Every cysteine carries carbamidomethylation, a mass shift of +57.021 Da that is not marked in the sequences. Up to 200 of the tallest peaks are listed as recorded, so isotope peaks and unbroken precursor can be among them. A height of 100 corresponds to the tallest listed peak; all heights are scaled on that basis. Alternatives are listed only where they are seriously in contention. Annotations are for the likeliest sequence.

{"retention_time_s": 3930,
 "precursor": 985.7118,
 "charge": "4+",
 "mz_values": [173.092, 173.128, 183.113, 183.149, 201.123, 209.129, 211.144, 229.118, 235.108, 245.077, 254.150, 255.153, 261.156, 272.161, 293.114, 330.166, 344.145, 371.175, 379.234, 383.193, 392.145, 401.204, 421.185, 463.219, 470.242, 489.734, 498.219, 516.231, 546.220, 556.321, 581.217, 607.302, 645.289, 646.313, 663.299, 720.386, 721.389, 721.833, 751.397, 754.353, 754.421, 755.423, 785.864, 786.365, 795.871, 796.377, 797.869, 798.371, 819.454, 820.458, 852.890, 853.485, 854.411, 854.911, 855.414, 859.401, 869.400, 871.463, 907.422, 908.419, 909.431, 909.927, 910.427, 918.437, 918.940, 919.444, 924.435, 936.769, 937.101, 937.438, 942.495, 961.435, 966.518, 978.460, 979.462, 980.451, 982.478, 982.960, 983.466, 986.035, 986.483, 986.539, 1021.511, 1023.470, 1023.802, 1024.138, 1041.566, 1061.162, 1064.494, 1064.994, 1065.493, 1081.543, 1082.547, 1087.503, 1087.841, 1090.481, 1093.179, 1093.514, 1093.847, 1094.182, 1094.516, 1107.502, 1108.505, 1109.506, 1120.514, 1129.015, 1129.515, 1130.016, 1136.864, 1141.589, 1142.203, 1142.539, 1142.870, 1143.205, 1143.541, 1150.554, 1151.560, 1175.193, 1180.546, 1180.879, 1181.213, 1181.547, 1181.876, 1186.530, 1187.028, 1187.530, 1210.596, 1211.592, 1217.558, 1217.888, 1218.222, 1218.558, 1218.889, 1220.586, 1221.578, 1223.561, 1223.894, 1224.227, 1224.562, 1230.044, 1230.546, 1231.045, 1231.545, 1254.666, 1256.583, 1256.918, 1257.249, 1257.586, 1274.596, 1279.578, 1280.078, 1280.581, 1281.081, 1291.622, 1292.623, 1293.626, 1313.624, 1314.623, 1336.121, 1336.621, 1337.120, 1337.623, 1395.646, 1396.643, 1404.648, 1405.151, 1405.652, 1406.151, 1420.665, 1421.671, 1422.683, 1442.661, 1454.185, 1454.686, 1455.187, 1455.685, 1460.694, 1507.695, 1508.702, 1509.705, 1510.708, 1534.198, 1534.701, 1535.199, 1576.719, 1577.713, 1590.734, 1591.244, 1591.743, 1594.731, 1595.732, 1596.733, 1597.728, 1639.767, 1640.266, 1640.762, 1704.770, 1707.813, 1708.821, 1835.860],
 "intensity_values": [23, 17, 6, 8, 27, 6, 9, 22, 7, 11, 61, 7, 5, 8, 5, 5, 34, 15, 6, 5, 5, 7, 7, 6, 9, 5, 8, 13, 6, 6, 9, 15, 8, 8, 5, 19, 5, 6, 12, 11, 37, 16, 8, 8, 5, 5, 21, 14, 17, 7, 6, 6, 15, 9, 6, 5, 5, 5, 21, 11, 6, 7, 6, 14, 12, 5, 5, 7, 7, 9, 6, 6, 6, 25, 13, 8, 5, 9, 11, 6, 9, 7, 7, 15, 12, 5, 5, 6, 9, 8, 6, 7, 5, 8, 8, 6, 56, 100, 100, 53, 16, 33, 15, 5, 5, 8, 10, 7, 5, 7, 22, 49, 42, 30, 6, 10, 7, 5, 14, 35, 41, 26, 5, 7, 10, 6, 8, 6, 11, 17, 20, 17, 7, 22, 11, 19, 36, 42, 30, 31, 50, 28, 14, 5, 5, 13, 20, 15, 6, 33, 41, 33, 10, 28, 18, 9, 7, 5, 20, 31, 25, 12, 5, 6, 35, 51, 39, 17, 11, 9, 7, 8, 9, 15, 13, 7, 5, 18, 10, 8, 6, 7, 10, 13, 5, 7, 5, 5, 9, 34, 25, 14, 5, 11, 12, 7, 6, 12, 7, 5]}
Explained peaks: y2 +NK 261.156; y3 +C 421.185; y4 +C 581.217; y7 +GRI 907.422; y8 +A 978.460; y8++ 489.734; y9 +E 1107.502; y10 +L 1220.586; y11 +A 1291.622; y11++ 646.313; y12 +E 1420.665; y13 +S 1507.695; y13++ 754.353; y14 +S 1594.731; y14++ 797.869; y15 +L 1707.813; y15++ 854.411; y16 +Q 1835.860; y16++ 918.437; y17++ +E 982.960; y18++ +Y 1064.494; y19++ +E 1129.015; y20++ +D 1186.530; y21++ +S 1230.044; y22++ +V 1279.578; y23++ +L 1336.121; y24++ +H 1404.648; y24+++ 936.769; y25++ +V 1454.185; y26++ +C 1534.198; y27++ +L 1590.734; y28+++ +P 1093.179; y29+++ +F 1142.203; y30+++ +D 1180.546; y31+++ +E 1223.561; y32+++ +V 1256.583; b2 +AT 173.092; b3 +V 272.161; b4 +E 401.204; b5 +D 516.231; b6 +F 663.299; y8-NH3 961.435; y9-NH3 1090.481; y11-NH3 1274.596; y14-H2O 1576.719; y14-NH3 1577.713; y24-H2O++ 1395.646; b3-H2O 254.150; b4-H2O 383.193; b5-H2O 498.219; b6-H2O 645.289; TV-CO internal 173.128; TV-H2O internal 183.113; PL-CO internal 183.149; TV internal 201.123; PL internal 211.144; VE internal 229.118; ED internal 245.077; EY internal 293.114; TVE internal 330.166; VED internal 344.145; PLC internal 371.175; EDF internal 392.145; PLCV internal 470.242; PLCVH internal 607.302; PLCVHL internal 720.386; b3-H2O isotope 255.153; PLCVHL internal isotope 721.389; y14++ isotope 798.371; y15++ isotope 854.911; y15++ 2nd isotope 855.414; y7 isotope 908.419; y16++ isotope 918.940; y16++ 2nd isotope 919.444; y24+++ isotope 937.101; y24+++ 2nd isotope 937.438; y8 isotope 979.462; y17++ isotope 983.466; y18++ isotope 1064.994; y18++ 2nd isotope 1065.493; y28+++ isotope 1093.514; y28+++ 2nd isotope 1093.847; y28+++ 3rd isotope 1094.182; y9 isotope 1108.505; y9 2nd isotope 1109.506; y19++ isotope 1129.515; y19++ 2nd isotope 1130.016; y29+++ isotope 1142.539; y29+++ 2nd isotope 1142.870; y29+++ 3rd isotope 1143.205; y30+++ isotope 1180.879; y30+++ 2nd isotope 1181.213; y30+++ 3rd isotope 1181.547; y20++ isotope 1187.028; y20++ 2nd isotope 1187.530; y31+++ isotope 1223.894; y31+++ 2nd isotope 1224.227; y31+++ 3rd isotope 1224.562; y21++ isotope 1230.546; y21++ 2nd isotope 1231.045; y21++ 3rd isotope 1231.545; y32+++ isotope 1256.918; y32+++ 2nd isotope 1257.249; y32+++ 3rd isotope 1257.586; y22++ isotope 1280.078; y22++ 2nd isotope 1280.581; y22++ 3rd isotope 1281.081; y11 isotope 1292.623; y11 2nd isotope 1293.626; y23++ isotope 1336.621; y23++ 2nd isotope 1337.120; y23++ 3rd isotope 1337.623; y24++ isotope 1405.151; y24++ 2nd isotope 1405.652; y24++ 3rd isotope 1406.151; y12 isotope 1421.671; y12 2nd isotope 1422.683; y25++ isotope 1454.686; y25++ 2nd isotope 1455.187; y25++ 3rd isotope 1455.685; y13 isotope 1508.702; y13 2nd isotope 1509.705; y13 3rd isotope 1510.708; y26++ isotope 1534.701; y26++ 2nd isotope 1535.199; y27++ isotope 1591.244; y27++ 2nd isotope 1591.743; y14 isotope 1595.732; y14 2nd isotope 1596.733; y14 3rd isotope 1597.728; y15 isotope 1708.821
Putative peptide: ATVEDFPLCVHLVSDEYEQLSSEALEAGRICCNK (confidence 0.99)
PTMs: only the fixed ones
Elemental formula: C167H263N45O59S3
Theoretical neutral mass: 3938.8125 Da
Cleavages seen: 29 of 33
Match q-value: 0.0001
Source protein: Large ribosomal subunit protein uL16 (RpL10, O61231)
Observed mass: 3938.818 Da
Order not shown by the fragments: A1-T2, G28-I30, N33-K34

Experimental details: In terms of species, the sample is from Drosophila melanogaster. Sample details: material: ovary; genotype: transgenic Zucchini-TurboID; treatment: bait: Zucchini-TurboID; extract: streptavidin-enriched biotinylated peptides. Digestion protease: trypsin. The instrument in this experiment was Orbitrap Eclipse; ions were fragmented by HCD.